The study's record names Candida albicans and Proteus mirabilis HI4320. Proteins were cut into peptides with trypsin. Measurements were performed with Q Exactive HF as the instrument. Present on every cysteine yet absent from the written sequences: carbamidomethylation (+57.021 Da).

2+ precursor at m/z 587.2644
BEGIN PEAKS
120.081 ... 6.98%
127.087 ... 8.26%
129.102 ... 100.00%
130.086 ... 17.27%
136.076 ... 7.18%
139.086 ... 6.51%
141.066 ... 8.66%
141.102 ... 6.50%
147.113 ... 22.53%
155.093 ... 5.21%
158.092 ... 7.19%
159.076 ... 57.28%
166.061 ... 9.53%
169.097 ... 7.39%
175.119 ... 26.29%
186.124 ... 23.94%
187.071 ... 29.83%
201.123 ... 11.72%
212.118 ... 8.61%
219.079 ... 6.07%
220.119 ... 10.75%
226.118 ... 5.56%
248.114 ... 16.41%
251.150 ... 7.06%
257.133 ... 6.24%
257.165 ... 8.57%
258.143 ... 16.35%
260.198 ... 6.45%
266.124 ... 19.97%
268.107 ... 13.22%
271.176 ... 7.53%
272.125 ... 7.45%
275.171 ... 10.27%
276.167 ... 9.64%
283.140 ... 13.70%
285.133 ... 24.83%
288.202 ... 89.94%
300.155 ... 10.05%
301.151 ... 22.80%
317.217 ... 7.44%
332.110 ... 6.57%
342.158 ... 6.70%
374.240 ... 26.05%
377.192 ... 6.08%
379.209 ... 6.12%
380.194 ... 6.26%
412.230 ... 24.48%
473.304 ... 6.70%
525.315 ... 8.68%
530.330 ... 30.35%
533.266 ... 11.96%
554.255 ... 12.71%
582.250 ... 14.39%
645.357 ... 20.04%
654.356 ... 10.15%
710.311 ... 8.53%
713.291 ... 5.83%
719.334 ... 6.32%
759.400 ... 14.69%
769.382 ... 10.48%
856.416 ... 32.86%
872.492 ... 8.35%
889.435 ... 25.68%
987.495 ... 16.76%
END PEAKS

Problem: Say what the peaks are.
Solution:
129.102 y1-H2O
130.086 y1-NH3
147.113 y1
159.076 a2
187.071 b2
258.143 y2-NH3
275.171 y2
332.110 int. SDE
379.209 int. LHQ
380.194 int. ELH
412.230 y3
525.315 y4
654.356 y5
769.382 y6
856.416 y7

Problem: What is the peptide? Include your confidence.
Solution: DAMSDELHQK [almost certain, 99%]
Apparently also in the isolation window: FHGLADQETR (2+, m/z 587.29): y1 175.119, y2 276.167, b2 285.133, b3 342.158, y4 533.266, y6 719.334, y8 889.435